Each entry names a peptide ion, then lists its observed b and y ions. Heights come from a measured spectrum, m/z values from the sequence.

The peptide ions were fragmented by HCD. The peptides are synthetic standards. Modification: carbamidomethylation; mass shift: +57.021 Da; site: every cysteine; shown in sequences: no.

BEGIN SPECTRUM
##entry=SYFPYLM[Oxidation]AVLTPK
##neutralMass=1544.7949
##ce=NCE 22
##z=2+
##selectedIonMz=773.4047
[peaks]
574.823: I = 1.00 = y10²⁺
648.357: I = 0.74 = y11²⁺
1148.638: I = 0.53 = y10
251.103: I = 0.33 = b2
398.171: I = 0.22 = b3
345.213: I = 0.11 = y3
244.166: I = 0.09 = y2
1295.707: I = 0.05 = y11
775.438: I = 0.04 = y7
1051.586: I = 0.04 = y9
888.522: I = 0.03 = y8
1201.596: I = 0.03 = b10
458.297: I = 0.02 = y4
628.403: I = 0.02 = y6
771.371: I = 0.02 = b6
1088.512: I = 0.02 = b9
1302.644: I = 0.02 = b11
495.224: I = 0.01 = b4
557.366: I = 0.01 = y5
END SPECTRUM

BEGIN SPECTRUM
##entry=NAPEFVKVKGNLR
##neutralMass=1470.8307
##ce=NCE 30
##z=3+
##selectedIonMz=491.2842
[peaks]
643.883: I = 1.00 = y11²⁺
595.356: I = 0.18 = y10²⁺
530.835: I = 0.17 = y9²⁺
186.087: I = 0.13 = b2
175.119: I = 0.11 = y1
459.267: I = 0.11 = y4
587.362: I = 0.09 = y5
686.431: I = 0.08 = y6
814.526: I = 0.07 = y7
679.401: I = 0.06 = y12²⁺
407.767: I = 0.04 = y7²⁺
283.140: I = 0.03 = b3
457.301: I = 0.03 = y8²⁺
294.185: I = 0.02 = y5²⁺
913.594: I = 0.02 = y8
1060.663: I = 0.02 = y9
END SPECTRUM

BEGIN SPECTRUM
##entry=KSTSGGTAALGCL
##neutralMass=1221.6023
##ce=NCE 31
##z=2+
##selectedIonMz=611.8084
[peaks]
292.133: I = 1.00 = y2
761.379: I = 0.98 = b9
874.463: I = 0.82 = b10
931.484: I = 0.67 = b11
349.154: I = 0.45 = y3
381.193: I = 0.26 = b9²⁺
690.342: I = 0.26 = b8
762.381: I = 0.26 = y8
462.238: I = 0.21 = y4
132.102: I = 0.20 = y1
1091.515: I = 0.18 = b12
437.735: I = 0.17 = b10²⁺
466.246: I = 0.13 = b11²⁺
619.305: I = 0.09 = b7
533.275: I = 0.08 = y5
345.674: I = 0.07 = b8²⁺
546.261: I = 0.06 = b12²⁺
518.257: I = 0.04 = b6
317.182: I = 0.03 = b3
216.134: I = 0.02 = b2
404.214: I = 0.02 = b4
461.235: I = 0.02 = b5
604.312: I = 0.02 = y6
819.403: I = 0.02 = y9
END SPECTRUM

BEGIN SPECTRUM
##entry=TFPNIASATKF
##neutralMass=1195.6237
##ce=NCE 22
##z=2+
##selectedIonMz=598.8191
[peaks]
474.761: I = 1.00 = y9²⁺
948.515: I = 0.45 = y9
249.123: I = 0.18 = b2
624.335: I = 0.04 = y6
548.295: I = 0.03 = y10²⁺
553.298: I = 0.02 = y5
737.419: I = 0.02 = y7
851.462: I = 0.02 = y8
166.086: I = 0.01 = y1
294.181: I = 0.01 = y2
573.303: I = 0.01 = b5
END SPECTRUM

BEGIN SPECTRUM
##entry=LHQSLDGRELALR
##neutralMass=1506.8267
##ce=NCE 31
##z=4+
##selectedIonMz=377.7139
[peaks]
465.262: I = 1.00 = y8²⁺
407.748: I = 0.58 = y7²⁺
251.150: I = 0.27 = b2
466.241: I = 0.22 = b4
175.119: I = 0.16 = y1
379.209: I = 0.12 = b3
359.240: I = 0.09 = y3
288.203: I = 0.07 = y2
601.367: I = 0.07 = y5
472.324: I = 0.06 = y4
521.804: I = 0.04 = y9²⁺
518.762: I = 0.02 = b9²⁺
565.320: I = 0.01 = y10²⁺
END SPECTRUM

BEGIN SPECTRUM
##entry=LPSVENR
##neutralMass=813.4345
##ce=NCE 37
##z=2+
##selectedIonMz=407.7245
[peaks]
604.305: I = 1.00 = y5
289.162: I = 0.28 = y2
517.273: I = 0.26 = y4
701.358: I = 0.23 = y6
175.119: I = 0.13 = y1
418.204: I = 0.12 = y3
351.182: I = 0.10 = y6²⁺
211.144: I = 0.05 = b2
END SPECTRUM

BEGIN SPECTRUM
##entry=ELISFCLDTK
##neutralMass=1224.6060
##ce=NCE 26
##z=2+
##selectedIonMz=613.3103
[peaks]
870.403: I = 1.00 = y7
983.487: I = 0.42 = y8
243.134: I = 0.38 = b2
783.371: I = 0.31 = y6
636.302: I = 0.25 = y5
248.160: I = 0.11 = y2
492.247: I = 0.11 = y8²⁺
356.218: I = 0.06 = b3
363.187: I = 0.06 = y3
476.271: I = 0.06 = y4
435.705: I = 0.04 = y7²⁺
147.113: I = 0.03 = y1
392.189: I = 0.02 = y6²⁺
443.250: I = 0.01 = b4
END SPECTRUM

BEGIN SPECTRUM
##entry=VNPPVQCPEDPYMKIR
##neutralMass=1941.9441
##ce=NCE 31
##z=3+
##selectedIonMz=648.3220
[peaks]
865.424: I = 1.00 = y14²⁺
404.231: I = 0.87 = y6²⁺
807.455: I = 0.38 = y6
214.119: I = 0.27 = b2
816.897: I = 0.25 = y13²⁺
547.338: I = 0.16 = y4
1148.577: I = 0.11 = y9
922.482: I = 0.08 = y7
175.119: I = 0.07 = y1
461.744: I = 0.07 = y7²⁺
710.402: I = 0.07 = y5
416.298: I = 0.06 = y3
574.792: I = 0.06 = y9²⁺
768.371: I = 0.05 = y12²⁺
288.203: I = 0.04 = y2
654.807: I = 0.04 = y10²⁺
1308.608: I = 0.04 = y10
526.266: I = 0.03 = y8²⁺
718.837: I = 0.02 = y11²⁺
274.173: I = 0.01 = y4²⁺
355.705: I = 0.01 = y5²⁺
END SPECTRUM

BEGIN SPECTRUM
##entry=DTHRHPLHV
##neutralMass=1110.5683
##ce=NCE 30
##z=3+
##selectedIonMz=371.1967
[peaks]
255.145: I = 1.00 = y2
118.086: I = 0.67 = y1
647.301: I = 0.63 = b5
233.145: I = 0.62 = y4²⁺
857.438: I = 0.58 = b7
429.222: I = 0.45 = b7²⁺
465.282: I = 0.39 = y4
510.242: I = 0.37 = b4
497.752: I = 0.26 = b8²⁺
368.229: I = 0.24 = y3
372.680: I = 0.24 = b6²⁺
448.254: I = 0.24 = y7²⁺
324.154: I = 0.20 = b5²⁺
379.725: I = 0.17 = y6²⁺
END SPECTRUM

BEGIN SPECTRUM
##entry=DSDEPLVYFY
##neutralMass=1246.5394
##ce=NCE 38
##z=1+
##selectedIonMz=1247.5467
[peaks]
318.093: I = 1.00 = b3
447.136: I = 0.74 = b4
203.066: I = 0.54 = b2
544.189: I = 0.53 = b5
329.150: I = 0.33 = y2
657.273: I = 0.27 = b6
756.341: I = 0.10 = b7
182.081: I = 0.08 = y1
END SPECTRUM

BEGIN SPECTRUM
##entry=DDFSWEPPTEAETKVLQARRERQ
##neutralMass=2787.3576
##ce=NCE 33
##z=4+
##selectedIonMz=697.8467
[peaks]
670.368: I = 1.00 = y17³⁺
638.017: I = 0.27 = y16³⁺
956.522: I = 0.14 = y16²⁺
147.076: I = 0.13 = y1
231.061: I = 0.12 = b2
1005.048: I = 0.12 = y17²⁺
378.130: I = 0.08 = b3
792.950: I = 0.06 = y13²⁺
465.162: I = 0.05 = b4
907.995: I = 0.05 = y15²⁺
605.666: I = 0.03 = y15³⁺
692.910: I = 0.03 = y11²⁺
857.471: I = 0.03 = y14²⁺
303.178: I = 0.02 = y2
757.432: I = 0.02 = y12²⁺
713.382: I = 0.01 = y18³⁺
1069.569: I = 0.01 = y18²⁺
END SPECTRUM

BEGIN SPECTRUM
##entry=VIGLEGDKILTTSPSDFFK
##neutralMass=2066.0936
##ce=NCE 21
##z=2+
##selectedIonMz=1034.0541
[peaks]
1029.489: I = 1.00 = y9
925.535: I = 0.79 = b9
1142.573: I = 0.76 = y10
927.978: I = 0.75 = y17²⁺
441.250: I = 0.73 = y3
740.361: I = 0.70 = y6
1038.619: I = 0.60 = b10
1255.657: I = 0.57 = y11
684.356: I = 0.48 = b7
827.393: I = 0.40 = y7
1240.715: I = 0.40 = b12
1626.859: I = 0.39 = b16
294.181: I = 0.38 = y2
1383.752: I = 0.38 = y12
1555.800: I = 0.38 = y14
1139.667: I = 0.35 = b11
512.308: I = 0.34 = b5
1327.747: I = 0.33 = b13
147.113: I = 0.26 = y1
813.933: I = 0.20 = b16²⁺
842.925: I = 0.20 = y15²⁺
812.451: I = 0.18 = b8
984.520: I = 0.18 = y18²⁺
1773.927: I = 0.18 = b17
778.404: I = 0.16 = y14²⁺
END SPECTRUM